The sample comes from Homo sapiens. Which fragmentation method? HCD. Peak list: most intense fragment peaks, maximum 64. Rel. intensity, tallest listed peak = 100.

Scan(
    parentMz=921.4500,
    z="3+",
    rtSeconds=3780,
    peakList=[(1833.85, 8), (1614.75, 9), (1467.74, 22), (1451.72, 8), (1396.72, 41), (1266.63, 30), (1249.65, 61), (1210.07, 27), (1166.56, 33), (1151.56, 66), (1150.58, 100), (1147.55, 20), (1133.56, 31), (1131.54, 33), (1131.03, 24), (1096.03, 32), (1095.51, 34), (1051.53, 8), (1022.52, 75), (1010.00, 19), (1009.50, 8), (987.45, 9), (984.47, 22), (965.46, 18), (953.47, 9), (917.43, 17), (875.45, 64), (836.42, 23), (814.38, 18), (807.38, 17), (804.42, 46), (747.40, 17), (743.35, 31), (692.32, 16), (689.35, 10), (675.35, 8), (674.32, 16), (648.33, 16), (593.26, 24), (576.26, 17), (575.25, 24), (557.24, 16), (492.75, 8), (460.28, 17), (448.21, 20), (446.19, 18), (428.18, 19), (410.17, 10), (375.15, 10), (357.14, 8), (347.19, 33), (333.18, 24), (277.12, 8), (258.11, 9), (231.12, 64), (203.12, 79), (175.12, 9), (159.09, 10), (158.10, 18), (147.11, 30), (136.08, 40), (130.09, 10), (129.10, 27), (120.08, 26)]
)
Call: MVLSAAGDALGYYNGKWEFLQDGEK
Chance of being right: 0.99
Formula: C125H184N30O39S; Precursor mass error: +8.1 ppm; Protein: ADP-ribosylhydrolase ARH1 (ADPRH, P54922); Taxon: Homo sapiens; Neutral mass: 2761.328 Da; Residues the ladder does not order: M1-V2, G7-D8, A9-L10, G11-Y12, Y13-W17, G23-E24
Peak assignments: a2 = 203.12, b2 = 231.12, imm(Y) = 136.08, y19^2 = 1095.51, b12-18 = 1131.54, y21^2 = 1166.56, y1 = 147.11, y23^2 = 1266.63, y1-18 = 129.10, y22^2 = 1210.07, imm(F) = 120.08, y3 = 333.18, y20^2 = 1131.03, y7 = 836.42, y4 = 448.21, y17^2 13C = 1010.00, y8 = 965.46, y5 = 576.26, y13^2 = 807.38, y15^2 = 917.43, imm(W) = 159.09, y6 = 689.35, y1-17 = 130.09, y17^2 = 1009.50, y15 = 1833.85